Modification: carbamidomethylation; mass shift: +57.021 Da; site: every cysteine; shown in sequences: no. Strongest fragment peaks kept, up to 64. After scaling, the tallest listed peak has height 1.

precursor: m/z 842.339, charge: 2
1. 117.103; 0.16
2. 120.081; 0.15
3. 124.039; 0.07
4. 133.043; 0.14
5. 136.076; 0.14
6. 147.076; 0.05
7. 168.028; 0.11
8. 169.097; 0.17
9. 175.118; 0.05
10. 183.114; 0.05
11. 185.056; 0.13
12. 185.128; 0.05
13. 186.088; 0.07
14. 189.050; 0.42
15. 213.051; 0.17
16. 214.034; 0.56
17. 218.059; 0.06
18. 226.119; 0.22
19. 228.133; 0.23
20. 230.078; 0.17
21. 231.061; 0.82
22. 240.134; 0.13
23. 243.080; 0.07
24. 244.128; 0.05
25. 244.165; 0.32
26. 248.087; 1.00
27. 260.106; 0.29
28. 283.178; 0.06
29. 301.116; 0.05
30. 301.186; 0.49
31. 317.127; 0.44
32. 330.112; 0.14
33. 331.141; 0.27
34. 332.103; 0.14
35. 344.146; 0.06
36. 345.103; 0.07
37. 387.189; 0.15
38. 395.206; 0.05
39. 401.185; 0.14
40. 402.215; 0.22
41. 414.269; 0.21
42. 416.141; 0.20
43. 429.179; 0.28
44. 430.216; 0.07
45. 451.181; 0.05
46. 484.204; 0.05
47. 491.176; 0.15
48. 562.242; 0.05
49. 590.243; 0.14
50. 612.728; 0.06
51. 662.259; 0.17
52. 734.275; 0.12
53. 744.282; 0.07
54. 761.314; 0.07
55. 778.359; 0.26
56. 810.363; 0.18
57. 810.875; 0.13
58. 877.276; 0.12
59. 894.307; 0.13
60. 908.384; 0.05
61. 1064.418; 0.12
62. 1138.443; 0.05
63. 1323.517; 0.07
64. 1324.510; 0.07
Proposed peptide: VCGLCGNFDDNAIND (99%)
Chemical formula: C67H102N20O27S2; Cleavages seen: 9 of 14; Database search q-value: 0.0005; From protein: Mucin-5B (MUC5B, Q9HC84); Specificity: one end was not made by the enzyme
Interpreted peaks: immonium F at 120.08; immonium C(cam) at 133.04; y2-H2O at 230.08; y2-NH3 at 231.06; y2 at 248.09; b2 at 260.11; internal DNA at 301.12; b3 at 317.13; internal CGN at 332.10; y3-NH3 at 344.15; internal DDNA at 416.14; b4 at 430.22; internal CGLC at 491.18; b5 at 590.24; b7-NH3 at 744.28; b7 at 761.31; b8 at 908.38; b10 at 1138.44; b12 at 1323.52; b12 iso1 at 1324.51

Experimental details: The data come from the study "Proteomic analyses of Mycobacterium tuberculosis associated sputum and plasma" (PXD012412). Species in the dataset: Mycobacterium tuberculosis and Homo sapiens. Experimental condition: extract: FASP tryptic digest. The sample was digested using trypsin. Acquisition details: instrument Q Exactive, fragmentation HCD.